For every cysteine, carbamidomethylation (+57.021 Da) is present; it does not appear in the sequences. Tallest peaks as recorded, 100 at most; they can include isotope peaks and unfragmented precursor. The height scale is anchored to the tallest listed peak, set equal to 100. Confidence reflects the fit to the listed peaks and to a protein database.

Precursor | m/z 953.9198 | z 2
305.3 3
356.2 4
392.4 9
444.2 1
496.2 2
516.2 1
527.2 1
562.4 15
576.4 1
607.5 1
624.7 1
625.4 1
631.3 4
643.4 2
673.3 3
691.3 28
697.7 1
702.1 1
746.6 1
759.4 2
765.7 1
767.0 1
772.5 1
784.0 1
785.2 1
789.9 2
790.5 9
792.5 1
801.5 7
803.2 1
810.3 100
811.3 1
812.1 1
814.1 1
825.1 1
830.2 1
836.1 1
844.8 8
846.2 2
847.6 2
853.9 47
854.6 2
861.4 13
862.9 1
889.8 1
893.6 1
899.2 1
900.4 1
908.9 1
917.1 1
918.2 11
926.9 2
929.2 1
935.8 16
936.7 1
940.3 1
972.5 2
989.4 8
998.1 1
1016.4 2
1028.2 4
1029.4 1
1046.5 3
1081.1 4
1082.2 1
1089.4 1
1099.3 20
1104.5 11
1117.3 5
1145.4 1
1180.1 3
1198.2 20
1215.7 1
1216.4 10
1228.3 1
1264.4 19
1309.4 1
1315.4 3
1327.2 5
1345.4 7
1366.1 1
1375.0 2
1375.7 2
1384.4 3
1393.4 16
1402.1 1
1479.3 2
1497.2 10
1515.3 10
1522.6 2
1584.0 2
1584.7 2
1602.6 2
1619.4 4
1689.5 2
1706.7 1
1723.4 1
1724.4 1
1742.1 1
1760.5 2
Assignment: EASPEECDQAVEGLSSAK [high, 99%]
Formula: C76H123N21O34S | Monoisotopic mass: 1905.8262 Da | Precursor error: -0.6 ppm | Intensity explained: 75% | Precursor neutral mass: 1905.825 Da
What each peak is: [(305.3, "y3+"), (392.4, "y4+"), (562.4, "y6+"), (673.3, "y7-H2O+"), (691.3, "y7+"), (790.5, "y8+"), (801.5, "y15-H2O++"), (810.3, "y15++"), (844.8, "y16-H2O++"), (853.9, "y16++"), (861.4, "y9+"), (918.2, "b8+"), (989.4, "y10+"), (1028.2, "b9-H2O+"), (1029.4, "b9-H2O+ iso1"), (1046.5, "b9+"), (1099.3, "b10-H2O+"), (1104.5, "y11+"), (1117.3, "b10+"), (1198.2, "b11-H2O+"), (1216.4, "b11+"), (1264.4, "y12+"), (1345.4, "b12+"), (1375.7, "y13-H2O+"), (1384.4, "b13-H2O+"), (1393.4, "y13+"), (1515.3, "b14+"), (1619.4, "y15+")]

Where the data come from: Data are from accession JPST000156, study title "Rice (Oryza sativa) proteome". organism=Oryza sativa. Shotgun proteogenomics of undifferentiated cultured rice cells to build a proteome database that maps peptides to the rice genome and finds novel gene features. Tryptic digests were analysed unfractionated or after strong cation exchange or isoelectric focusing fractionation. Sample conditions: material: undifferentiated cultured cells; extract: tryptic digest; fraction: SCX fraction 1. Proteolytic enzyme: trypsin. Instrument for these spectra: LTQ Orbitrap. Low-resolution MS/MS; allow 0.5 m/z on fragment masses.